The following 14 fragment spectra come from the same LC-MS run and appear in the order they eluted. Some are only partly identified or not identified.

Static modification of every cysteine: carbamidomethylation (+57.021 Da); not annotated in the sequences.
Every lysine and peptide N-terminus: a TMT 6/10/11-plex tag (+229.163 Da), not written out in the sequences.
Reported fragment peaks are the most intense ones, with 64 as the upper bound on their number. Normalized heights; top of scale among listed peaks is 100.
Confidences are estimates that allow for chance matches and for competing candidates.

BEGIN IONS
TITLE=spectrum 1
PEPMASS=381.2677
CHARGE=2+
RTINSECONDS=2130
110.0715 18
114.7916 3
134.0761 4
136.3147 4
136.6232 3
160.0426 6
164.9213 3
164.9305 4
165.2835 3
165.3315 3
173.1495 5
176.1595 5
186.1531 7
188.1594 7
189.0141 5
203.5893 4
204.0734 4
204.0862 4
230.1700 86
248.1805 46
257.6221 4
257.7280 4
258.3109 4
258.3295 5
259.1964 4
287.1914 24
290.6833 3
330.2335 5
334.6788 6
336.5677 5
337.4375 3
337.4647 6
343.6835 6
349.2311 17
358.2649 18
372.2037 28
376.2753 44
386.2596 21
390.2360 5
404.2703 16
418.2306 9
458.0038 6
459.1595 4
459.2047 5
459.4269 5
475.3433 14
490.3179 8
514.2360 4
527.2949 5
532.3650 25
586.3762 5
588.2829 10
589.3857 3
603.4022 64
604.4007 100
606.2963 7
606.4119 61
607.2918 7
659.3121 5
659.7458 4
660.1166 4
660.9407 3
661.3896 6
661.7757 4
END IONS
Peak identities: nothing assigned
Match: no confident match
Neutral mass: 760.521 Da

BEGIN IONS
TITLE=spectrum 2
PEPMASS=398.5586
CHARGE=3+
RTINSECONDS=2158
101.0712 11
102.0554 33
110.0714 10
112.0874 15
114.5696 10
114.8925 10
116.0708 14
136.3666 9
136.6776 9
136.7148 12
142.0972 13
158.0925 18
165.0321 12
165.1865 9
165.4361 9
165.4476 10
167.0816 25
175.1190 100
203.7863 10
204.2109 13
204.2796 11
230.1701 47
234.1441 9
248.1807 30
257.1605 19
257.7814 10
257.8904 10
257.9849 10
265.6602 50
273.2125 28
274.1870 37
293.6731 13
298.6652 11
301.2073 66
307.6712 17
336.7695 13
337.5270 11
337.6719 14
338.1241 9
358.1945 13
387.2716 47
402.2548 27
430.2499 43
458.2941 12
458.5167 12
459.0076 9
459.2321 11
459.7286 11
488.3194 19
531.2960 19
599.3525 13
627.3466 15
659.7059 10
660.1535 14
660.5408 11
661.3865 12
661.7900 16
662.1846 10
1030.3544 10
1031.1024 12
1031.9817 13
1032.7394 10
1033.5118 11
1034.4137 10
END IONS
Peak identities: nothing assigned
Match: no peptide assigned
Neutral mass: 1192.654 Da

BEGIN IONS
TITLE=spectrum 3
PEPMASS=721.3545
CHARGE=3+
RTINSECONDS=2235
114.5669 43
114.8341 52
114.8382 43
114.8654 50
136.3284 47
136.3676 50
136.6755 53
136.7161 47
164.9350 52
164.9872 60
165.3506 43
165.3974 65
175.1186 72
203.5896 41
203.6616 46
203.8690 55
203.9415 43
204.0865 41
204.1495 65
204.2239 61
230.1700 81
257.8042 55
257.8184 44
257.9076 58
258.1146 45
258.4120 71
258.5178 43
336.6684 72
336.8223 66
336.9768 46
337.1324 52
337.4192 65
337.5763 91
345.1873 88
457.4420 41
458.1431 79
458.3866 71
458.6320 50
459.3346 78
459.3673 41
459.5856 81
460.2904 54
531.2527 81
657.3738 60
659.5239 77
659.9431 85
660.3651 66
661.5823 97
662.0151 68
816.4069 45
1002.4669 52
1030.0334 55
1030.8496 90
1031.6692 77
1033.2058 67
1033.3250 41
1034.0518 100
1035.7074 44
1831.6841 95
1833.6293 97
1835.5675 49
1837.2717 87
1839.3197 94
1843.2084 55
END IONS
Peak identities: nothing assigned
Match: no reliable match
Neutral mass: 2161.042 Da

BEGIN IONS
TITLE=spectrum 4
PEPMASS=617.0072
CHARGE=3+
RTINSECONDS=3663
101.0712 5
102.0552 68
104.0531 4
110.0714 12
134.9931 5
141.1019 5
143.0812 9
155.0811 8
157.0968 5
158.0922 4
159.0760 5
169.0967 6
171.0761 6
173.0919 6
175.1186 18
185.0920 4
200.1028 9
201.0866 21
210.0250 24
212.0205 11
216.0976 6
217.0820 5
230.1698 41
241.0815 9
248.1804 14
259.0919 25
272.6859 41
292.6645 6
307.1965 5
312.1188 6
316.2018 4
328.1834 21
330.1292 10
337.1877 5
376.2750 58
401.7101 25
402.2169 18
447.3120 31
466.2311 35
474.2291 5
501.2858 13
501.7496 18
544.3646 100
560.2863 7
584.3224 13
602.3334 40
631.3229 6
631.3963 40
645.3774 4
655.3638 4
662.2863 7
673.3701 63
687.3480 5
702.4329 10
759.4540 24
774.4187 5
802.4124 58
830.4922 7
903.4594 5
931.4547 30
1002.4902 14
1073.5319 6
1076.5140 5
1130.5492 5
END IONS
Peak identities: nothing assigned
Match: unassigned
Neutral mass: 1848.000 Da

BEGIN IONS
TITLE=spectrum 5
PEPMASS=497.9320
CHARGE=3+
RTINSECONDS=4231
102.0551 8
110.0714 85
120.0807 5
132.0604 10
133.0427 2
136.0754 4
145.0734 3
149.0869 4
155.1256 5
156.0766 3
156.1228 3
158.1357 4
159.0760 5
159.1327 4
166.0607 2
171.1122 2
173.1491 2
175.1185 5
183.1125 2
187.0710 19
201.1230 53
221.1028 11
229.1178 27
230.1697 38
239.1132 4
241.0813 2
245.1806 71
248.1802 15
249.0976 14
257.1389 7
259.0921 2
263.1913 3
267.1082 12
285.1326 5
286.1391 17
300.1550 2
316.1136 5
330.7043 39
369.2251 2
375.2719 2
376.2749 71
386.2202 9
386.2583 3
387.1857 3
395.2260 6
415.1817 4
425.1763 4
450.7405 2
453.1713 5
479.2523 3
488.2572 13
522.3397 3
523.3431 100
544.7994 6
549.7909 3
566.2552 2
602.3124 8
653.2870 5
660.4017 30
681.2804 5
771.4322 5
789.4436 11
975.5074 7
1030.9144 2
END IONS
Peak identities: nothing assigned
Match: unidentified
Neutral mass: 1490.774 Da

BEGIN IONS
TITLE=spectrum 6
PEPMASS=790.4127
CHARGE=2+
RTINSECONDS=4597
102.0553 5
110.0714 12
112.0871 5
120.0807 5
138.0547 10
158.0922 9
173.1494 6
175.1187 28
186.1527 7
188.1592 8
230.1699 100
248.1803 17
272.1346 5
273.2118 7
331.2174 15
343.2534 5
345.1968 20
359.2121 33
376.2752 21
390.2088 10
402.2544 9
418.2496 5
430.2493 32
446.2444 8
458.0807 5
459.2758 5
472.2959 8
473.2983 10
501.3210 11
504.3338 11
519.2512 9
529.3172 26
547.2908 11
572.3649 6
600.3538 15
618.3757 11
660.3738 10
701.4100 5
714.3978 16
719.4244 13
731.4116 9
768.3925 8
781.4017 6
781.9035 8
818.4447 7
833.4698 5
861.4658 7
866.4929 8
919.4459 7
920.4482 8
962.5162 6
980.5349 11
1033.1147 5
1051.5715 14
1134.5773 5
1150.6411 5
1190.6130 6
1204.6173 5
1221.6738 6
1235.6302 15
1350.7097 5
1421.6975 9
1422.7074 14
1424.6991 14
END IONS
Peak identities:
m/z 175.12: y1 +R
m/z 390.21: y3 +TN
m/z 519.25: y4 +E
m/z 919.45: y8
m/z 345.20: b1 +D
m/z 446.24: b2 +T
m/z 547.29: b3 +T
m/z 660.37: b4 +I
m/z 731.41: b5 +A
m/z 818.44: b6 +S
m/z 158.09: y1-17
m/z 272.13: y2-17
m/z 418.25: a2
m/z 781.40: parent-17^2
m/z 102.06: immonium E
m/z 112.09: immonium R-17
m/z 230.17: cleaved tag
m/z 781.90: parent-17^2 M+1
m/z 920.45: y8 M+1
Match: DTTIASLEETNR picked at isotope +1
Assignment confidence: very likely, 90%
Neutral mass: 1578.811 Da (M+1 peak)

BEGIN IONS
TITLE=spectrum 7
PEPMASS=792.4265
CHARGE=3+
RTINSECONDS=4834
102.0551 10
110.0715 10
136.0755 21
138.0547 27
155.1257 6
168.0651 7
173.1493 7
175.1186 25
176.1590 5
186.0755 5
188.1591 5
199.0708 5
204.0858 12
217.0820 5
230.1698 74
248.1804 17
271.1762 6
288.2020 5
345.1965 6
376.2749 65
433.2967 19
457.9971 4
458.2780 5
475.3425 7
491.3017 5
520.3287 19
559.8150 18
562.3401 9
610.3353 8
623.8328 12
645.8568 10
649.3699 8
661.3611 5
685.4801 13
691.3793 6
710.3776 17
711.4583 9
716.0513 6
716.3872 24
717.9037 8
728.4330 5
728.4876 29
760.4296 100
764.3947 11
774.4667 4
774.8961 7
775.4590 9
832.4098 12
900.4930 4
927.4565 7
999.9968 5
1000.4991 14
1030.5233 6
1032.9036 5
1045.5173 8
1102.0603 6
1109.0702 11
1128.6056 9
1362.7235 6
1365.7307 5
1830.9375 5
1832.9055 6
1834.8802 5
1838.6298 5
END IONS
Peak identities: nothing assigned
Match: none found
Neutral mass: 2374.258 Da

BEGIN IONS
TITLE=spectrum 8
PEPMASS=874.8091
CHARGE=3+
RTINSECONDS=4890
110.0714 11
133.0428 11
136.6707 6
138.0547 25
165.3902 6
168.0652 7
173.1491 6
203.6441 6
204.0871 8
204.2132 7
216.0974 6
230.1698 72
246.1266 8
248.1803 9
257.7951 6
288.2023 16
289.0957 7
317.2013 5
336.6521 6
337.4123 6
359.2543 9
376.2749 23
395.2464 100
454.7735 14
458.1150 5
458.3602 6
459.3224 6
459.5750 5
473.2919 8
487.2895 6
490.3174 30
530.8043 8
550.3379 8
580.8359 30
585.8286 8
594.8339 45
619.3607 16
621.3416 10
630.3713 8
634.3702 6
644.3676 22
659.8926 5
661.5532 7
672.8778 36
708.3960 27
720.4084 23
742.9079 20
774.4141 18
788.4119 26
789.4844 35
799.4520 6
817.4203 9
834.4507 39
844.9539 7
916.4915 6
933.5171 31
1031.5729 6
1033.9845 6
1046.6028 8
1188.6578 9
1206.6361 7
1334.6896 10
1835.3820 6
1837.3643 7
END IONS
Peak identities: nothing assigned
Match: unassigned
Neutral mass: 2621.405 Da

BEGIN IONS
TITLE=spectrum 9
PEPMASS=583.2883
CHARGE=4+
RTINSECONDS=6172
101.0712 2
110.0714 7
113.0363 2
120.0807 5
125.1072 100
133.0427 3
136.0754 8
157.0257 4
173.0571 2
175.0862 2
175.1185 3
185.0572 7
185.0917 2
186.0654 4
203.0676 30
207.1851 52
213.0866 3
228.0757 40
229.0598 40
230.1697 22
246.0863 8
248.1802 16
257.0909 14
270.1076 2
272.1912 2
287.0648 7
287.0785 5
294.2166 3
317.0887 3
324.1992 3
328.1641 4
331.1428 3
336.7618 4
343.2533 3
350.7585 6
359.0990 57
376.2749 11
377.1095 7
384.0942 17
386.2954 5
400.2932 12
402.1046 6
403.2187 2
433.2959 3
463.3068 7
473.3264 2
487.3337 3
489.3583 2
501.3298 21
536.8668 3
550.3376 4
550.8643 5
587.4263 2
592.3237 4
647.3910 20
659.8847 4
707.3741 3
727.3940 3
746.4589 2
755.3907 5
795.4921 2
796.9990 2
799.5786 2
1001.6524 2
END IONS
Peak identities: nothing assigned
Match: no confident match
Neutral mass: 2329.124 Da

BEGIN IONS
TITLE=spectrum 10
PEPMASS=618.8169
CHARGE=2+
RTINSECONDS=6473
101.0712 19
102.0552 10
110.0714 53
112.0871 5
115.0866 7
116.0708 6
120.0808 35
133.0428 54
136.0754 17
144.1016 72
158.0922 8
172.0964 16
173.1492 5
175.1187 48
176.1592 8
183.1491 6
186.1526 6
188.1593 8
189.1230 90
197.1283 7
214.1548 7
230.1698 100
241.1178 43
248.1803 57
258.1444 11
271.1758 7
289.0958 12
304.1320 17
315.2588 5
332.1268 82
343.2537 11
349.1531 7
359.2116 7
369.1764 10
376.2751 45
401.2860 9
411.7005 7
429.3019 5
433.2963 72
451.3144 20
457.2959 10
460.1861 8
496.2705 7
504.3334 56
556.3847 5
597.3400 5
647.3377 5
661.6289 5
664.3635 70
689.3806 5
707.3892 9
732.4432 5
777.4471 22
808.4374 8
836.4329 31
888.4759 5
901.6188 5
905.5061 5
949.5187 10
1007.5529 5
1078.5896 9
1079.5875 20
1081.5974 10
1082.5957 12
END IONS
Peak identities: nothing assigned
Match: not identified
Neutral mass: 1235.619 Da

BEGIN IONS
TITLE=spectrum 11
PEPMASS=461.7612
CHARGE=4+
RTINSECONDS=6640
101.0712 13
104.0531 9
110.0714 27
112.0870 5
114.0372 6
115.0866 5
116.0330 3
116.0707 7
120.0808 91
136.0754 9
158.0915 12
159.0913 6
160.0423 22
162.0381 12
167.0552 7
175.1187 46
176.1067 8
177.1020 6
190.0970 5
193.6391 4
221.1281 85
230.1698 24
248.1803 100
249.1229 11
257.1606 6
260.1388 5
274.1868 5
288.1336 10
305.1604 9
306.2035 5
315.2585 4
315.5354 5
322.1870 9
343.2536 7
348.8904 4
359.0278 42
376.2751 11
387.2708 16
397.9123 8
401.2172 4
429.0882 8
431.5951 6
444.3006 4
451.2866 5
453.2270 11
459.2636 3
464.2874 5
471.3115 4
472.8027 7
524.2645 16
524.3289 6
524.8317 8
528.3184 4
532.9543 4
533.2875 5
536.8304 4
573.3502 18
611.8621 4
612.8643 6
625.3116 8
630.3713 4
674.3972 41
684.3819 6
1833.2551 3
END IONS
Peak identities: nothing assigned
Match: unidentified
Neutral mass: 1843.016 Da

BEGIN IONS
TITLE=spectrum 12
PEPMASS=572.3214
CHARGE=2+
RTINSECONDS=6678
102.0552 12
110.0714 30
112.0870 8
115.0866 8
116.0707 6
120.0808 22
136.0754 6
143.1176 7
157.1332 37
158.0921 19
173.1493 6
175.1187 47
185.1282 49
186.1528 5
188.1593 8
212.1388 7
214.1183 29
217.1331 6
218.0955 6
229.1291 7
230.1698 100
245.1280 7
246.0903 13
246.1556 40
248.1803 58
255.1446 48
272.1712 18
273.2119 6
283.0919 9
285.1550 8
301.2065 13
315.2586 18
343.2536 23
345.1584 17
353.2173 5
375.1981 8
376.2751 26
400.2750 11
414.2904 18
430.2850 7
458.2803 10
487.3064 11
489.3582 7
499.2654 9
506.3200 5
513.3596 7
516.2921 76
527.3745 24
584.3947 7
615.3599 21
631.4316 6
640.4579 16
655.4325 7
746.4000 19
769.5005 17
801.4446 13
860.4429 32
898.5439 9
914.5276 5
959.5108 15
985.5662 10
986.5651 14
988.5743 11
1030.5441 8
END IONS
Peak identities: nothing assigned
Match: no confident match
Neutral mass: 1142.628 Da

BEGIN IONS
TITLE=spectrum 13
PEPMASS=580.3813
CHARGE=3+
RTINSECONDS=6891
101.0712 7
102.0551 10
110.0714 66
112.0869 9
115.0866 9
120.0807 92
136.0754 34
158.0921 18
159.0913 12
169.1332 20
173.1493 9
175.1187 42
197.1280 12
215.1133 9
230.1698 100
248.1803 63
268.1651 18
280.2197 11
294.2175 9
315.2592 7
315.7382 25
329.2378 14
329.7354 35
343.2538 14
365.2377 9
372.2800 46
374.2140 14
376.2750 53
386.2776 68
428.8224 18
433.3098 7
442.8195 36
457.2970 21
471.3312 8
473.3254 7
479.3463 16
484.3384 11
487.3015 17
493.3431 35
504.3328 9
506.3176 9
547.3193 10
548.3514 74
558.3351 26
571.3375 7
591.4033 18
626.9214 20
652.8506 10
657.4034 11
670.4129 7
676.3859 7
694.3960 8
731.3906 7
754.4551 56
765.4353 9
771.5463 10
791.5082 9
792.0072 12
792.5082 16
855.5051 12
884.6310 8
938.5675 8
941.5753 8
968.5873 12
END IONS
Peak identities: nothing assigned
Match: no reliable match
Neutral mass: 1738.122 Da

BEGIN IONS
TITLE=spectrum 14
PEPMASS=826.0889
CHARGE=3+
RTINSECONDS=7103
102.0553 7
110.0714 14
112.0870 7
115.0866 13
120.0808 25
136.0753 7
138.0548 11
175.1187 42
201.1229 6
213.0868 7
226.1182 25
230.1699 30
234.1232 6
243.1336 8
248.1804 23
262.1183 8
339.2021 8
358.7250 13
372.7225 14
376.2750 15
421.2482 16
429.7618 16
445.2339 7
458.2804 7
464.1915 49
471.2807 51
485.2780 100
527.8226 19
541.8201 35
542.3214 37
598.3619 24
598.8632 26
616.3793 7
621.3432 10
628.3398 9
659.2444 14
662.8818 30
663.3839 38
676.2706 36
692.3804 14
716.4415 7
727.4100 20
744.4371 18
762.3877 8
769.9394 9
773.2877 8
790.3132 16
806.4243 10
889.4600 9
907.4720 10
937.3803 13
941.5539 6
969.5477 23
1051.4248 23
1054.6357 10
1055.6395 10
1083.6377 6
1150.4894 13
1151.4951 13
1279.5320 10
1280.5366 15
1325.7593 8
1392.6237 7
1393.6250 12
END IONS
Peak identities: nothing assigned
Match: not identified
Neutral mass: 2475.245 Da

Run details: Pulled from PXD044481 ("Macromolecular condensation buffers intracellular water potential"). The biological material was derived from Mus musculus. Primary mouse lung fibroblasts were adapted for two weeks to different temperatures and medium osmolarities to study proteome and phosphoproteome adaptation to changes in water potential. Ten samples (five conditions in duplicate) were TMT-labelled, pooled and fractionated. The sample: material: primary lung fibroblasts; tmt channels: control, hypoosmotic, hyperosmotic, low temperature, high temperature (duplicates) mixed in one run. Enzyme: trypsin. Mass spectrometer Q Exactive, fragmentation HCD.